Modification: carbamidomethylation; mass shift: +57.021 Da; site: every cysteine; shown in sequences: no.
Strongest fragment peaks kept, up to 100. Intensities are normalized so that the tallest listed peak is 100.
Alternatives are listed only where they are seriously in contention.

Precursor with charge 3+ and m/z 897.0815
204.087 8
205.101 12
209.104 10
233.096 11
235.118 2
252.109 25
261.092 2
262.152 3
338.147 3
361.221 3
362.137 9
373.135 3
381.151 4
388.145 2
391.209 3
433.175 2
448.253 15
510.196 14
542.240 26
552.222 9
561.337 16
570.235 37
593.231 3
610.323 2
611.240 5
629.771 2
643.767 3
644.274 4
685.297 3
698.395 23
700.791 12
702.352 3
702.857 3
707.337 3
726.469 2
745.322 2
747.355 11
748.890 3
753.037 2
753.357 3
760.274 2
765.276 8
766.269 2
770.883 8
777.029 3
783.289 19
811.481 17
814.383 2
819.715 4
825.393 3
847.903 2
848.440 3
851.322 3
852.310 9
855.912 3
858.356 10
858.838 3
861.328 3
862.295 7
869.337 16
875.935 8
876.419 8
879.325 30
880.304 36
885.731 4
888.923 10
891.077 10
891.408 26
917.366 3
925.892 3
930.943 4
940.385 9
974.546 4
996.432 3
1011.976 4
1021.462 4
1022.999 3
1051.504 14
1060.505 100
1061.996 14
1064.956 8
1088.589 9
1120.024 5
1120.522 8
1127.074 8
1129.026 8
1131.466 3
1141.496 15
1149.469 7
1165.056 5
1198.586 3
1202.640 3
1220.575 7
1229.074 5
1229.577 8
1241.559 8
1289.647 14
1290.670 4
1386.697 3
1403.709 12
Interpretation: TMEAHPYSTMHNSNNYLHLSVSR
P(correct): 99%
Not ruled out: nothing close
Elemental formula: C114H173N35O37S2; Precursor error: +2.0 ppm; Share of listed intensity explained: 61%; Bonds covered: 17 of 22; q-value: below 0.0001; Source protein: Complement C3 (C3, P01027); Position in protein: 440-462; Protein's organism: Mus musculus; Measured neutral mass: 2688.223 Da; Order taken from the database: T1-M2, Y7-M10, S22-R23
Fragment ions: 262.152: y2+, 361.221: y3+, 448.253: y4+, 561.337: y5+, 698.395: y6+, 811.481: y7+, 974.546: y8+, 1088.589: y9+, 1202.640: y10+, 1289.647: y11+, 1403.709: y12+, 702.352: y12++, 770.883: y13++, 1011.976: y17++, 1060.505: y18++, 1129.026: y19++, 1229.074: y21++, 819.715: y21+++, 233.096: b2+, 362.137: b3+, 433.175: b4+, 570.235: b5+, 1149.469: b10+, 643.767: b11++, 700.791: b12++, 858.356: b15++, 996.432: b17++, 1064.956: b18++, 1386.697: y12-NH3+, 1051.504: y18-H2O++, 1120.024: y19-H2O++, 1120.522: y19-NH3++, 1220.575: y21-NH3++, 552.222: b5-H2O+, 1131.466: b10-H2O+, 205.101: a2+, 542.240: a5+, 891.077: p-H2O+++, 891.408: p-NH3+++, 209.104: AH internal, 235.118: HP internal, 252.109: HN internal, 261.092: ME internal, 338.147: EAH internal, 644.274: b11++ isotope, 702.857: y12++ isotope, 1229.577: y21++ isotope

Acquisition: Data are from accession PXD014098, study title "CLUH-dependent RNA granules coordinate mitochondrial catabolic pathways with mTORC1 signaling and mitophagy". The sample was sourced from Mus musculus. Experimental condition: material: primary hepatocytes; genotype: liver-specific Cluh knockout. The enzyme used for digestion was trypsin. The fragmentation method was HCD, and the measurements were made on Q Exactive.